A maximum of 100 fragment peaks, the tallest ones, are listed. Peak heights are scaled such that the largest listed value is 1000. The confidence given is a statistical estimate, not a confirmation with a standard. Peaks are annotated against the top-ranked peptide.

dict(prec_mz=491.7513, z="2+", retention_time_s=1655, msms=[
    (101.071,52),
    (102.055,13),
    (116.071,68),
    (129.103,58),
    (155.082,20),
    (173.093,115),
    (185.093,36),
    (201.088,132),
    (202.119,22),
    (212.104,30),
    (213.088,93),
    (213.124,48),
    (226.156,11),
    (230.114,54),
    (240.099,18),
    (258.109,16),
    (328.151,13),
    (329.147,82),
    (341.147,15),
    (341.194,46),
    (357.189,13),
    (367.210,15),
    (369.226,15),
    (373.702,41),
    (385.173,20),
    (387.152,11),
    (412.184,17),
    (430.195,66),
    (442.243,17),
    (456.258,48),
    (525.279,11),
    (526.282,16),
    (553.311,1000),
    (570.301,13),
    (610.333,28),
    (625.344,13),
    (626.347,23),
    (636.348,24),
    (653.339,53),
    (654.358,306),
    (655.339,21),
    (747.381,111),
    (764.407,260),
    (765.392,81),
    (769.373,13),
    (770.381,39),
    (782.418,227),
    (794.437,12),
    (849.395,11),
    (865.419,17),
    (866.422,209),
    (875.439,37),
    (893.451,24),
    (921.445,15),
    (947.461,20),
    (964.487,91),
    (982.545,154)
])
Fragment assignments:
101.071,imm Q
102.055,imm E
116.071,y1
173.093,a2
185.093,int. PS
201.088,b2
202.119,int. QT-CO
212.104,int. QT-H2O
213.124,y2
230.114,int. QT
240.099,int. EQ-H2O
258.109,int. EQ
329.147,b3
341.194,int. PSR
369.226,y3
412.184,b4-H2O
430.195,b4
442.243,int. TPSR
456.258,y4
553.311,y5
636.348,y6-H2O
654.358,y6
764.407,y7-H2O
765.392,y7-NH3
770.381,b7
782.418,y7
893.451,y8-H2O
Proposed peptide: AEQTPSRPP
Reliability: 99%
Other contenders: -
Elemental formula: C41H67N13O15
Calculated monoisotopic mass: 981.4880 Da
Mass error: +0.1 ppm
Explained intensity: 71%
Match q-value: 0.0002
Species: Homo sapiens
Neutral mass: 981.488 Da
Order not fixed by the main ion series: A1-E2

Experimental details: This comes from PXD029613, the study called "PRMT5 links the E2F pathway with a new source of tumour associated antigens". Derived from Homo sapiens. Sample conditions: strain: HCT116; material: colon cancer cells. Which protease was used? None; the peptides were measured undigested. Instrument used: Orbitrap Fusion Lumos.